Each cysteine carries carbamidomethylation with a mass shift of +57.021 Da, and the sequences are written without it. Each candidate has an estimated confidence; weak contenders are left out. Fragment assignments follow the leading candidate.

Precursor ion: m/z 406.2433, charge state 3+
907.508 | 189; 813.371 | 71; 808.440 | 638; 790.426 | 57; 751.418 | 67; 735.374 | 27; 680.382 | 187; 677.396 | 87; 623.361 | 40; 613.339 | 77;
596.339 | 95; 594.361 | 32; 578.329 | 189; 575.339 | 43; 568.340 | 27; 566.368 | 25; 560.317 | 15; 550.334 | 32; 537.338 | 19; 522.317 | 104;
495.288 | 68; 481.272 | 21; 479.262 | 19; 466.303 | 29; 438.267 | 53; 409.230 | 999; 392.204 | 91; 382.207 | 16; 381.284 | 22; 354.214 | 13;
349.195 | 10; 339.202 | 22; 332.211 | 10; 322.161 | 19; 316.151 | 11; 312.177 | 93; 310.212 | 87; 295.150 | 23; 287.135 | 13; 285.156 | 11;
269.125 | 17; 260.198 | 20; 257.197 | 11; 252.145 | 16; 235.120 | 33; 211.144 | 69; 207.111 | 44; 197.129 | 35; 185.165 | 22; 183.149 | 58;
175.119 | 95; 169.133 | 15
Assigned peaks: 169.133 is a2; 175.119 is y1; 183.149 is PL-CO internal; 197.129 is b2; 211.144 is PL internal; 235.120 is PH internal; 285.156 is VGAG internal; 287.135 is GAGT internal; 295.150 is y2-NH3; 310.212 is b3; 312.177 is y2; 392.204 is y3-NH3; 409.230 is y3; 438.267 is PLVGA internal; 466.303 is b5; 495.288 is PLVGAG internal; 522.317 is y4; 537.338 is b6; 566.368 is a7; 594.361 is b7; 623.361 is y5; 677.396 is b8-H2O; 680.382 is y6; 751.418 is y7; 790.426 is y8-H2O; 808.440 is y8; 907.508 is y9
Putative peptide: VPLVGAGTIPHR
Probability: 99%
Theoretical neutral mass: 1215.7088 Da | Precursor mass error: -0.6 ppm | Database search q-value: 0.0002 | Neutral mass: 1215.708 Da | Order not fixed by the main ion series: V1-P2

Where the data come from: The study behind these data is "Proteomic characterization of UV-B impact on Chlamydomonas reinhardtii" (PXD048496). Sample organism: Chlamydomonas reinhardtii. Recorded for this sample: material: cells, membrane-enriched pellet; treatment: UV-B; time: 16 h; medium: High Salt Medium. Proteins were digested with trypsin. For these measurements the instrument was Q Exactive HF.